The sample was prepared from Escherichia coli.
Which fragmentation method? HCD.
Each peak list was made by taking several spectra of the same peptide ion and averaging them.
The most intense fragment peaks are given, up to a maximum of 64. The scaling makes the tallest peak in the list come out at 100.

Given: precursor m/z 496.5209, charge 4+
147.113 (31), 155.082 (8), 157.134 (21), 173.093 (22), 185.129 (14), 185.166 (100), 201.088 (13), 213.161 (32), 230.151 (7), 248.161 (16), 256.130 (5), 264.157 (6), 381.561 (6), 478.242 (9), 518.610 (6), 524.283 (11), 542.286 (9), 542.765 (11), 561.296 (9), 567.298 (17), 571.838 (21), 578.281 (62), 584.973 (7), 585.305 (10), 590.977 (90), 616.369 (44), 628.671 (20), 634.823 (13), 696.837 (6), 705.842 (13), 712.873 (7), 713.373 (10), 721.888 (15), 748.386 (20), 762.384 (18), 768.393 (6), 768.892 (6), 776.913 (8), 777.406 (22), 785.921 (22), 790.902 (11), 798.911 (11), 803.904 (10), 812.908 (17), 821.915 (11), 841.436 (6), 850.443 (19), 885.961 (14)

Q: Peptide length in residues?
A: Peptide length = 18 residues.

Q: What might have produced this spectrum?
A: VLAEQNADVRRDPASLTK
Est. probability: 0.99

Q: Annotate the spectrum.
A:
* 147.113 = y1
* 157.134 = int LA-CO
* 173.093 = int AE-CO
* 185.129 = int LA
* 185.166 = a2
* 201.088 = int AE
* 213.161 = b2
* 230.151 = y2-H2O
* 248.161 = y2
* 256.130 = int PAS
* 381.561 = y10 3+
* 524.283 = y14 3+
* 567.298 = y15 3+
* 571.838 = y10 2+
* 590.977 = y16 3+
* 616.369 = y6
* 628.671 = y17 3+
* 721.888 = y13 2+
* 776.913 = y14-H2O 2+
* 777.406 = y14-NH3 2+
* 785.921 = y14 2+
* 850.443 = y15 2+
* 885.961 = y16 2+

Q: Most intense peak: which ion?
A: m/z 185.166 is assigned as a2, that is, the first 2 residues (VL), charge 1+, minus CO.